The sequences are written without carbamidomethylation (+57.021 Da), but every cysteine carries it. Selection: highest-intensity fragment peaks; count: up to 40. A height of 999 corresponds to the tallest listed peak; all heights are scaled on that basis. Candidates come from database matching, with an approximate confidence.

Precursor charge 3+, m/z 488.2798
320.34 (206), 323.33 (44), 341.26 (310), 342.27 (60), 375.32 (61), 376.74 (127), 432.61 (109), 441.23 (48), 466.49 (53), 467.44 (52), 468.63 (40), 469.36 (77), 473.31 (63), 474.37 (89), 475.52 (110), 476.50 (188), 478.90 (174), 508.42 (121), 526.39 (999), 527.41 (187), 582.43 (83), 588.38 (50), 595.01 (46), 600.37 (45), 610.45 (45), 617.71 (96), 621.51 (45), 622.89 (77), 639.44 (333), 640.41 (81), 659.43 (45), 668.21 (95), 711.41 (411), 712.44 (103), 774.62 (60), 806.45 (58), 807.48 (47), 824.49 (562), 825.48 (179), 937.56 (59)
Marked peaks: 341.26 -> y3, 526.39 -> y5, 639.44 -> y6, 320.34 -> y6^2, 376.74 -> y7^2, 441.23 -> y8^2, 582.43 -> b5, 711.41 -> b6, 824.49 -> b7, 937.56 -> b8, 610.45 -> b11^2, 323.33 -> y3-18, 508.42 -> y5-18, 806.45 -> b7-18, 527.41 -> y5 M+1, 640.41 -> y6 M+1, 712.44 -> b6 M+1, 825.48 -> b7 M+1
Likeliest peptide: (-17.03)-QINKDELIGKPPK [99%]
Modifications: cyclisation to pyroglutamate on the N-terminus | Molecular formula: C66H111N17O20 | Monoisotopic mass: 1461.8191 Da | Error: -1.1 ppm | Matched intensity: 70% | Source protein: HPr kinase/phosphorylase (hprK, A6QF68) | Residues: 181-193 | Neutral mass: 1461.818 Da | Order not shown by the fragments: Q1-D5, G9-K10, P12-K13

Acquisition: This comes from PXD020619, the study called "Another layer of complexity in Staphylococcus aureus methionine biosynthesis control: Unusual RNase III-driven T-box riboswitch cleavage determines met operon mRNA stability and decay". Organism: Staphylococcus aureus subsp. aureus str. Newman. Enzymatic digestion was performed using trypsin. MS2 fragmentation method: CID. Expect fragment mass errors of up to 0.5 m/z.